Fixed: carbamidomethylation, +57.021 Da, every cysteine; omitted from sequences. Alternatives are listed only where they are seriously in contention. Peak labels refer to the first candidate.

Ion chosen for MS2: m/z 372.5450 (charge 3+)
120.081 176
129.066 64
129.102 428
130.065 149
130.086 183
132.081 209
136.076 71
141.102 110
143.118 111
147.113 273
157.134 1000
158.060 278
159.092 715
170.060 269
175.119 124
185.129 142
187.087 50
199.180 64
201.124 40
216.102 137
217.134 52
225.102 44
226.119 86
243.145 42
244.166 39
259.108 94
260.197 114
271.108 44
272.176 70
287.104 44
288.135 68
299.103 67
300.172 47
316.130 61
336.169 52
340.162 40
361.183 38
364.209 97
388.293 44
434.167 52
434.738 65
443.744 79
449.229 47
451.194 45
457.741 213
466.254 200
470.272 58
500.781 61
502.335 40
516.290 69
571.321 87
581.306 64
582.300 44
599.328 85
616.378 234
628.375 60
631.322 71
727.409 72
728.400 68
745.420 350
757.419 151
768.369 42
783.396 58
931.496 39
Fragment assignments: [(147.113, "y1 +K"), (260.197, "y2 +L"), (388.293, "y3 +K"), (502.335, "y4 +N"), (616.378, "y5 +N"), (745.420, "y6 +E"), (931.496, "y7 +W"), (466.254, "y7²⁺"), (185.129, "b2 +AL"), (129.102, "y1-H2O"), (130.086, "y1-NH3"), (727.409, "y6-H2O"), (728.400, "y6-NH3"), (364.209, "y6-H2O²⁺"), (457.741, "y7-NH3²⁺"), (157.134, "a2"), (243.145, "internal-NK"), (272.176, "internal-LW-CO"), (288.135, "internal-WE-CO"), (300.172, "internal-LW"), (316.130, "internal-WE"), (470.272, "internal-NNKL"), (159.092, "immonium W")]
Best hit: ALWENNKLK (confident, 99%)
Mass error: -0.3 ppm; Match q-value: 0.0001; From protein: Protein chibby homolog 2 (Cby2, Q32MG2); Taxon: Mus musculus; Observed mass: 1114.613 Da; Stretches of unproven order: A1-L2

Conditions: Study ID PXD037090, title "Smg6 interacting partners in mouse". The material is from Mus musculus. Conditions of this sample: material: chromatoid body from testis; genotype: control (Smg6 floxed, Ngn3-Cre negative); extract: DDX4 immunoprecipitation (chromatoid body isolation). The peptides result from digestion with trypsin. Note that the data were acquired on LTQ Orbitrap Elite with HCD fragmentation.